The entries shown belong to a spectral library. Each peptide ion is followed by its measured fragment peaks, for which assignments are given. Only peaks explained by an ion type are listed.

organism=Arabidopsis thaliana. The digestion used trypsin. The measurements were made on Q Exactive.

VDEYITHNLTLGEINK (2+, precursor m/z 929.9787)
147.112 0.14 [y1]
215.101 0.33 [b2]
261.155 0.53 [y2]
293.112 0.09 [EY internal]
344.145 0.59 [b3]
374.239 0.21 [y3]
408.138 0.16 [DEY internal]
479.211 0.14 [a4]
503.275 0.09 [y4]
507.208 0.38 [b4]
560.299 0.33 [y5]
569.811 0.14 [y10++]
673.383 0.16 [y6]
676.878 0.12 [y12++]
758.406 0.26 [y13++]
774.438 0.29 [y7]
822.928 0.40 [y14++]
858.391 0.18 [b7]
880.443 0.20 [y15++]
887.513 0.19 [y8]
972.426 0.21 [b8]
1001.554 0.56 [y9]
1067.516 0.13 [b9-H2O]
1085.534 0.31 [b9]
1121.579 0.13 [y10-NH3]
1138.616 0.49 [y10]
1168.556 0.19 [b10-H2O]
1186.567 0.25 [b10]
1239.666 1.00 [y11]
1271.656 0.08 [a11]
1299.653 0.15 [b11]
1356.673 0.16 [b12]
1485.719 0.59 [b13]
1598.807 0.39 [b14]
Assignment confidence: very high